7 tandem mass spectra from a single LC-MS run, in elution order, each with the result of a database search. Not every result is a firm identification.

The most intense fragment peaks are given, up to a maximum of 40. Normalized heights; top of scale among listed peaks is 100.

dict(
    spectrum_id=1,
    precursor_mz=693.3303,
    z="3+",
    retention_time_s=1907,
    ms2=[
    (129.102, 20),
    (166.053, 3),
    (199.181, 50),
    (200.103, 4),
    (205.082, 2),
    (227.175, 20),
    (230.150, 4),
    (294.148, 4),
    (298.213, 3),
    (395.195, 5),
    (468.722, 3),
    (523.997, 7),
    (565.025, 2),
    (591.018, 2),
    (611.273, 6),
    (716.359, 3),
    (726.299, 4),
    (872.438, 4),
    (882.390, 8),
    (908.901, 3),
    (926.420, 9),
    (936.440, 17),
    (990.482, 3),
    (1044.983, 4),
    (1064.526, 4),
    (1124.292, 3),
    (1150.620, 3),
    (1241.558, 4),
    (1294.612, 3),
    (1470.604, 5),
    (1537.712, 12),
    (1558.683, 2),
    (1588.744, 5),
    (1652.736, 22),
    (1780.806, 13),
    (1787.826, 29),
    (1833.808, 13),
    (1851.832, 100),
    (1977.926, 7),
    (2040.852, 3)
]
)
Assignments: 166.053 -> y1+ | 294.148 -> y2+ | 395.195 -> y3+ | 611.273 -> y5+ | 726.299 -> y6+ | 936.440 -> y8+ | 468.722 -> y8++ | 1064.526 -> y9+ | 1294.612 -> y11+ | 1537.712 -> y13+ | 1652.736 -> y14+ | 1780.806 -> y15+ | 1851.832 -> y16+ | 926.420 -> y16++ | 227.175 -> b2+ | 298.213 -> b3+ | 230.150 -> y2-CH4SO+ | 872.438 -> y8-CH4SO+ | 1588.744 -> y14-CH4SO+ | 882.390 -> y15-NH3++ | 1787.826 -> y16-CH4SO+ | 1833.808 -> y16-H2O+ | 199.181 -> a2+ | 200.103 -> internal AQ
Sequence: LIAQDNETEKPIDSETKM[Oxidation]
ID confidence: almost certain, 99%
Chemical formula: C86H144N22O35S

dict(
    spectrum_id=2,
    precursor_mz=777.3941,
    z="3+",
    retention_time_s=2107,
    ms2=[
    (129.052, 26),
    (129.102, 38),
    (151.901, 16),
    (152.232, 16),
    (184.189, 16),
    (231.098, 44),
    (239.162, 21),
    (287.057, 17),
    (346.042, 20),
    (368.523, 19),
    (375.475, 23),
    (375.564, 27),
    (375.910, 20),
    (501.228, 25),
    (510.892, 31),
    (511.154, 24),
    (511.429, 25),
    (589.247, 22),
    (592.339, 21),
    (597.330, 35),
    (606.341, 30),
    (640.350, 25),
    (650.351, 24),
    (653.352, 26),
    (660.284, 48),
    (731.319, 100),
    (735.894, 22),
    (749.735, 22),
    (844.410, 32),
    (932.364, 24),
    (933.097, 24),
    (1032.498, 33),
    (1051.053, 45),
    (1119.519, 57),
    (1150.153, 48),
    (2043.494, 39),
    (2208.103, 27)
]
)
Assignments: 231.098 -> y2+ | 589.247 -> y5+ | 660.284 -> y6+ | 731.319 -> y7+ | 844.410 -> y8+ | 1032.498 -> y10+ | 1119.519 -> y11+ | 606.341 -> b12++ | 597.330 -> b12-H2O++
Sequence: KATPKLDSSPSVSSTLAAKDDPD
ID confidence: highly likely, 90%
Chemical formula: C98H164N26O39

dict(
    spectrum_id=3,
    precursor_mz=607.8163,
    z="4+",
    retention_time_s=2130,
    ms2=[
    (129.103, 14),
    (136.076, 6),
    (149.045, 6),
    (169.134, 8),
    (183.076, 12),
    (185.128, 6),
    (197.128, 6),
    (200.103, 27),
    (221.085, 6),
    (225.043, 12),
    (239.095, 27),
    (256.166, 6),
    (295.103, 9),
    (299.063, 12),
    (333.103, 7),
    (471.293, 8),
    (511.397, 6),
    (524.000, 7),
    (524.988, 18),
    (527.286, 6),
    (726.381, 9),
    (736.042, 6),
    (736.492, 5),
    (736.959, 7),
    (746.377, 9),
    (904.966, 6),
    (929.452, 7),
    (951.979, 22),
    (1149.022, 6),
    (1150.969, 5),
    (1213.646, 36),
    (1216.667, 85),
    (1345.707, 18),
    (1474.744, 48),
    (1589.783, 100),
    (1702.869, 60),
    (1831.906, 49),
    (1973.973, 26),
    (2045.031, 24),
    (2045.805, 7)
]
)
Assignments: 1216.667 -> y11+ | 1345.707 -> y12+ | 1474.744 -> y13+ | 1589.783 -> y14+ | 1702.869 -> y15+ | 1831.906 -> y16+ | 951.979 -> y17++ | 1973.973 -> y18+ | 2045.031 -> y19+ | 200.103 -> b2+ | 726.381 -> b8+ | 183.076 -> b2-NH3+ | 169.134 -> internal PV-CO | 185.128 -> internal LA | 197.128 -> internal PV | 256.166 -> internal LAA
Sequence: AQLAAAAEIDEEPVSKAKQSRSE
ID confidence: highly likely, 90%
Chemical formula: C101H170N30O39

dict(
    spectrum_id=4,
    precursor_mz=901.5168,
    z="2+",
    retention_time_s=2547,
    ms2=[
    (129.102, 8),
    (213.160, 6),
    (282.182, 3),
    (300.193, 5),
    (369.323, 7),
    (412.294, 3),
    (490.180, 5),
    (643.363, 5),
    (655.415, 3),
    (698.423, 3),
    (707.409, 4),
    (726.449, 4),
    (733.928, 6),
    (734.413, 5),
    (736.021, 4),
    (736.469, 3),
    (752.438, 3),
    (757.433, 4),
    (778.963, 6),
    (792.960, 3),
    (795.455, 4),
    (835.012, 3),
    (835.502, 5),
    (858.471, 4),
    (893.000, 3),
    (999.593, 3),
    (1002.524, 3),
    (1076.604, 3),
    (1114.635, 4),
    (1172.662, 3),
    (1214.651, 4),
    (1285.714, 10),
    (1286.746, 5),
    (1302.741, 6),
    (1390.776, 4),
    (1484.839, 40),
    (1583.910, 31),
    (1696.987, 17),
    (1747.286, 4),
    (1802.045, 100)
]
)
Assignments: 1076.604 -> y11+ | 795.455 -> y17++ | 213.160 -> b2+ | 300.193 -> b3+ | 655.415 -> b7+ | 726.449 -> b8+ | 999.593 -> b11+ | 1214.651 -> b13+ | 1285.714 -> b14+ | 643.363 -> b14++ | 707.409 -> b15++ | 1484.839 -> b16+ | 1583.910 -> b17+ | 1696.987 -> b18+ | 698.423 -> y7-H2O+ | 282.182 -> b3-H2O+ | 733.928 -> b16-H2O++ | 734.413 -> b16-NH3++ | 893.000 -> p-NH3++ | 1802.045 -> p+ | 412.294 -> internal KAVL
Sequence: LVSLGGKATTASQAKAVLS
ID confidence: almost certain, 99%
Chemical formula: C78H140N22O26

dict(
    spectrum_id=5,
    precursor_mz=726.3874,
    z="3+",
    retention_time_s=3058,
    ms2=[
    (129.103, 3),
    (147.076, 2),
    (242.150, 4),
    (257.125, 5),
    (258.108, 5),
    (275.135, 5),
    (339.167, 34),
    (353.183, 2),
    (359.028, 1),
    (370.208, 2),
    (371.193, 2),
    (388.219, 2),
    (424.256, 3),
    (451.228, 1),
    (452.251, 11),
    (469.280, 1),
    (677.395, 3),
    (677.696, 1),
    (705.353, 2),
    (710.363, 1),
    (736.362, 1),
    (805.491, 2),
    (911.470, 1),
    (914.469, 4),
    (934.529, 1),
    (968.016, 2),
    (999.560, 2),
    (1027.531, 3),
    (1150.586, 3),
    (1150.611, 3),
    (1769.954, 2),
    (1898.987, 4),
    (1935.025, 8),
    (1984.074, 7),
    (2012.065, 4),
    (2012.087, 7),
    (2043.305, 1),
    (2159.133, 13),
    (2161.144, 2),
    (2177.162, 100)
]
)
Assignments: 677.395 -> y5+ | 805.491 -> y6+ | 934.529 -> y7+ | 1150.611 -> y9+ | 911.470 -> y15++ | 1935.025 -> y16+ | 968.016 -> y16++ | 914.469 -> b8+ | 1769.954 -> b15+ | 1898.987 -> b16+ | 2012.087 -> b17+ | 1984.074 -> a17+ | 2177.162 -> p+
Sequence: NKIDRTDAISEEKLREIF
ID confidence: highly likely, 90%
Chemical formula: C94H157N27O32

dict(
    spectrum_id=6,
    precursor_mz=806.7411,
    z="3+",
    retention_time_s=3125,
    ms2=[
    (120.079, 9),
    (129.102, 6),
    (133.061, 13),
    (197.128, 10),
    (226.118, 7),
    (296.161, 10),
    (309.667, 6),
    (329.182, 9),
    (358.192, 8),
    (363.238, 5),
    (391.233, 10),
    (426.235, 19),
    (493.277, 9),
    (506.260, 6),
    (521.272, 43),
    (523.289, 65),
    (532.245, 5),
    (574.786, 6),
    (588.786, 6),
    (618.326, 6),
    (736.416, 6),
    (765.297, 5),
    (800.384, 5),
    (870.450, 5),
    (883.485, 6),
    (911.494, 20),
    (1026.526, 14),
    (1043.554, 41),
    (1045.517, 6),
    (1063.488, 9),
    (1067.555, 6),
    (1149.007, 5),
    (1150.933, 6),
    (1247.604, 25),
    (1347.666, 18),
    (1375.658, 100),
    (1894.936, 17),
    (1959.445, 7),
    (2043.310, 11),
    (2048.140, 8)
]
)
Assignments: no assignments
Sequence: no reliable match
Seems to contain ions of: SDFGSSRPAASLAQPPTPQPPPVN, charge 3, m/z 806.74; its peaks: 133.061 -> y1+ | 329.182 -> y3+ | 426.235 -> y4+ | 523.289 -> y5+ | 1043.554 -> y10+ | 1247.604 -> b13+ | 1375.658 -> b14+

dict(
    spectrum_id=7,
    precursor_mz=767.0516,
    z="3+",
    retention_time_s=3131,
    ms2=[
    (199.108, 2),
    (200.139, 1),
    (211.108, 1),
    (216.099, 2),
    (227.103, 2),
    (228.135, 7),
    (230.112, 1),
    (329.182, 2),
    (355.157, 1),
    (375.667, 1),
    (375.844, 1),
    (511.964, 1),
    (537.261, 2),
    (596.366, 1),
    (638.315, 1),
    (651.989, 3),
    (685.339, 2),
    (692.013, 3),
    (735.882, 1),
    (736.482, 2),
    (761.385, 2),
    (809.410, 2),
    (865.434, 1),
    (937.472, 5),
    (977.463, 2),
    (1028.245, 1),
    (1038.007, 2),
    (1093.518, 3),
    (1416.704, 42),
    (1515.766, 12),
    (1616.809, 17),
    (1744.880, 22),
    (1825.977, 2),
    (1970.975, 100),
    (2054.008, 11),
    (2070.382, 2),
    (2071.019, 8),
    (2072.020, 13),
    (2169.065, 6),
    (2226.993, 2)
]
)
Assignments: 1416.704 -> y12+ | 1515.766 -> y13+ | 1616.809 -> y14+ | 1744.880 -> y15+ | 937.472 -> y16++ | 1970.975 -> y17+ | 2072.020 -> y18+ | 228.135 -> b2+ | 329.182 -> b3+ | 2054.008 -> y18-H2O+ | 2169.065 -> y19-NH3+ | 211.108 -> b2-NH3+ | 537.261 -> b5-H2O+ | 865.434 -> b8-H2O+ | 200.139 -> a2+ | 761.385 -> p-NH3+++ | 199.108 -> internal TP | 216.099 -> internal NT | 227.103 -> internal PE | 230.112 -> internal QT
Sequence: INTPEQTVPYGLSNYRGSFR
ID confidence: highly likely, 90%
Chemical formula: C102H155N29O32

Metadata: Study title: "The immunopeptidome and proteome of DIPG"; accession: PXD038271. Species of origin: Homo sapiens. Cell pellets lysed in IGEPAL buffer; serial immunoaffinity capture (BB7.2 then W6/32); acid elution, 5 kDa filter, C18 desalting, iRT spike; nanoLC-MS/MS on Q Exactive Plus, DDA, HCD. Conditions of this sample: strain: SU-DIPG35; material: cultured cells; health: diffuse intrinsic pontine glioma; medium: tumor stem medium; extract: HLA-A2 peptide pull-down (BB7.2); method: Q Exactive Plus, nanoLC-MS/MS DDA. Digestion enzyme: none used.